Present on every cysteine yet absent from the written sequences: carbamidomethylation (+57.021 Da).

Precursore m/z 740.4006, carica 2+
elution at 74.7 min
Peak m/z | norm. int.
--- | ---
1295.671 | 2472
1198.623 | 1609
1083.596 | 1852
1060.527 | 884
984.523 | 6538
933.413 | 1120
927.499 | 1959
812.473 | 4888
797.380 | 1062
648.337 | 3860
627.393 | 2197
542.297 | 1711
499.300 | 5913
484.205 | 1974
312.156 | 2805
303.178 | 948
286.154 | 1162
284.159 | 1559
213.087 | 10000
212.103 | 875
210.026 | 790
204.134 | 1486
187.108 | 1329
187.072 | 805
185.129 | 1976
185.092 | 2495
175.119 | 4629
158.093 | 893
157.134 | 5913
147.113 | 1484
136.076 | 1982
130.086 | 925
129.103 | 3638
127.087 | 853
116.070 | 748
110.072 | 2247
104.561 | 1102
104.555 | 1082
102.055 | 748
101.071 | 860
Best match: ALPDVGDGQKPVQR
ID confidence: firm
Competing matches: none close
PTMs: none
Chemical formula: C63H106N20O21
Calculated monoisotopic mass: 1478.7841 Da
Mass error: +1.7 ppm
Share of listed intensity explained: 73%
Protein match: DNA topoisomerase 4 subunit A (parC, A0ABR4RCH6)
Position in protein: 43-56
Order not shown by the fragments: A1-L2, G8-Q9, P11-V12
Assigned peaks: 175.119 is y1 +R, 303.178 is y2 +Q, 499.300 is y4 +PV, 627.393 is y5 +K, 812.473 is y7 +GQ, 927.499 is y8 +D, 984.523 is y9 +G, 1083.596 is y10 +V, 542.297 is y10 2+, 1198.623 is y11 +D, 1295.671 is y12 +P, 648.337 is y12 2+, 185.129 is b2 +AL, 158.093 is y1-NH3, 286.154 is y2-NH3, 157.134 is a2, 185.092 is internal PD-CO, 213.087 is internal PD, 312.156 is internal PDV, 484.205 is internal PDVGD, 101.071 is imm. Q

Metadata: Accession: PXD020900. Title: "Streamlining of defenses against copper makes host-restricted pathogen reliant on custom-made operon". organism=Bordetella bronchiseptica. Sample details: material: cells; medium: Stainer-Scholte medium. The proteins were cleaved with trypsin. Instrument | Q Exactive.